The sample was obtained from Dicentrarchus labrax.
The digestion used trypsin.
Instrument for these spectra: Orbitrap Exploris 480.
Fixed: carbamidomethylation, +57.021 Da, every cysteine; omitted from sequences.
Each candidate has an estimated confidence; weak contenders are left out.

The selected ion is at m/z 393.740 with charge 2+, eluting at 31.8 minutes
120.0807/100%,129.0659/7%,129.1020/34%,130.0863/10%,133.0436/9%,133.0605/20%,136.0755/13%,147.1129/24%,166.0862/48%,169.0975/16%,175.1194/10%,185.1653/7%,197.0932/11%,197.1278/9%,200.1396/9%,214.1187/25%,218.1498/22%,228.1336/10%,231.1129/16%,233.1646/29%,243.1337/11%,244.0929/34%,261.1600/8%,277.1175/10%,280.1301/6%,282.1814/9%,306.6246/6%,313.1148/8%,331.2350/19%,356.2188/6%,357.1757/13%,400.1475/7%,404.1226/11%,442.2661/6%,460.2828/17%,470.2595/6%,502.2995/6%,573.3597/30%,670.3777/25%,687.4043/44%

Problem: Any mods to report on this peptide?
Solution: No modification to report.

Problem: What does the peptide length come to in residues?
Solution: 7 residues in total.

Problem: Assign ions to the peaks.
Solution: 147.1129 y_1, 218.1498 y_2, 331.2350 y_3, 573.3597 y_5, 687.4043 y_6, 214.1187 b_2, 129.1020 y_1-H2O, 130.0863 y_1-NH3, 200.1396 y_2-H2O, 442.2661 y_4-H2O, 670.3777 y_6-NH3, 197.0932 b_2-NH3, 356.2188 int IEI, 357.1757 int NIE, 470.2595 int NIEI

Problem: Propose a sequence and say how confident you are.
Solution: VNIEIAK
Estimated confidence: secure, 99%

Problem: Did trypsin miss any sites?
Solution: None present.

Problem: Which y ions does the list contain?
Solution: y1, y2, y3, y5 and y6.

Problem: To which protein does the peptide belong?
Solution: MHC class Ia antigen (Dila-UA, G9BBV6), residues 74 to 80.

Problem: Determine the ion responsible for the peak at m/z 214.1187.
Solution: m/z 214.1187 corresponds to b_2, i.e. the first 2 residues (VN), charge 1+.